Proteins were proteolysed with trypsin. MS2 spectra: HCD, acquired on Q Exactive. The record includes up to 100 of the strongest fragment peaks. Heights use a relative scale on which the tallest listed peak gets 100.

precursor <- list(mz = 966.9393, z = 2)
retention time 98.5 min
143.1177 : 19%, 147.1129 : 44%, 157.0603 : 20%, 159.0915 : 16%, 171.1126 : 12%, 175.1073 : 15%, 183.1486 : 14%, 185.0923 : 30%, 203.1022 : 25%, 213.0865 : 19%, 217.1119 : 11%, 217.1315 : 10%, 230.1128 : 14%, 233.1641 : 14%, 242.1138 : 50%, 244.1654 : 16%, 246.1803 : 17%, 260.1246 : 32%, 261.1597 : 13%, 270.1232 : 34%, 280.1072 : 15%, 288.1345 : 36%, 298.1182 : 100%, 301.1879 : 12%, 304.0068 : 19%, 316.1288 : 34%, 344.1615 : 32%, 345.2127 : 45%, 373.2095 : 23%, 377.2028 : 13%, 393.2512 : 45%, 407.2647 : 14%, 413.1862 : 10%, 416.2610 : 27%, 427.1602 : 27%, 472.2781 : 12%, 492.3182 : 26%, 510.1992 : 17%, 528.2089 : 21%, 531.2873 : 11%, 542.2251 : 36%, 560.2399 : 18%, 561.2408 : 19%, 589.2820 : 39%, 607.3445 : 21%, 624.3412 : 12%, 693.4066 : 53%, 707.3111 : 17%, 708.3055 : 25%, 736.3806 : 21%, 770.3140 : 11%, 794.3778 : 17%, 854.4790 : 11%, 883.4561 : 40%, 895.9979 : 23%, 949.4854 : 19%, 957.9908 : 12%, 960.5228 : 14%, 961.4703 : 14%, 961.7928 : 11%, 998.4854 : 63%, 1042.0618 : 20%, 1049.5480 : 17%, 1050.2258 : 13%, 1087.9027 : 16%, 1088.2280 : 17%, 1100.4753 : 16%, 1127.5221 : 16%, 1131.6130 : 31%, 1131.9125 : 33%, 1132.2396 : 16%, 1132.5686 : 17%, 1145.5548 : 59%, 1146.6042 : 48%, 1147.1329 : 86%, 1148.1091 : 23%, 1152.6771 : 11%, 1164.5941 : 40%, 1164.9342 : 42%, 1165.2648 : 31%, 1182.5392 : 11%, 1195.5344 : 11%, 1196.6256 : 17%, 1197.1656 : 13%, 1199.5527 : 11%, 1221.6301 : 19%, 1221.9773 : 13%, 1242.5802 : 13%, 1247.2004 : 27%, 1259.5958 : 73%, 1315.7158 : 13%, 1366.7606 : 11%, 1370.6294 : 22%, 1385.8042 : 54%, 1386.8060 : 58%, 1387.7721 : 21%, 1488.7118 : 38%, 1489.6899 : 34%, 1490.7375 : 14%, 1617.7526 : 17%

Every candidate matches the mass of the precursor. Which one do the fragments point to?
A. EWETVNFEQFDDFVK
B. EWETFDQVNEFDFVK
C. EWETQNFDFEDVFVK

Answer: C, EWETQNFDFEDVFVK.

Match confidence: 99%
Matched peaks:
y1 147.1129
Imm-W 159.0915
y2 246.1803
a2 288.1345
b2-H2O 298.1182
b2 316.1288
y3 393.2512
b3-H2O 427.1602
y4 492.3182
b4-H2O 528.2089
y5 607.3445
y6 736.3806
b6-H2O 770.3140
y7 883.4561
y8 998.4854
y9 1145.5548
y10-NH3 1242.5802
y10 1259.5958
y11-NH3 1370.6294
y12 1488.7118
y13 1617.7526